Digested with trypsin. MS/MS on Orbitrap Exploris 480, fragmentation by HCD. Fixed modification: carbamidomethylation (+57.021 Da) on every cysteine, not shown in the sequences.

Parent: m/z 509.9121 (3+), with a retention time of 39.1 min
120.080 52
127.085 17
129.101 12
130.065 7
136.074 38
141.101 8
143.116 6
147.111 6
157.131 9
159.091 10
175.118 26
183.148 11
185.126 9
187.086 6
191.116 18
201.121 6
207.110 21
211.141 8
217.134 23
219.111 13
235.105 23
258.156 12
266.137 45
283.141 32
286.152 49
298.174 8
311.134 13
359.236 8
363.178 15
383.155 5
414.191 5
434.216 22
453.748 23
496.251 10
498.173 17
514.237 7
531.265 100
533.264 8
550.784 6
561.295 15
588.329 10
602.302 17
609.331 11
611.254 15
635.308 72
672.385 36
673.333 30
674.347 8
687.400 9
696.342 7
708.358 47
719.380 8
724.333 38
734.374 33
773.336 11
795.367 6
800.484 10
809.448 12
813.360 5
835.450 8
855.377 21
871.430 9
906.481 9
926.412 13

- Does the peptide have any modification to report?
  None to report.

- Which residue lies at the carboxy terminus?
  R, that is, arginine.

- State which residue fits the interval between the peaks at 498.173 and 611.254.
  Peak-to-peak difference 113.081; matches leucine or isoleucine (L/I), residue mass 113.084.

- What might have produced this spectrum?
  1. NMHDLLMAAPAGMR	0.99

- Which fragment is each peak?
  175.118 y1 | 266.137 y5++ | 363.178 y3 | 434.216 y4 | 498.173 b4 | 514.237 y5-NH3 | 531.265 y5 | 602.302 y6 | 611.254 b5 | 673.333 y7 | 696.342 a6 | 724.333 b6 | 855.377 b7 | 926.412 b8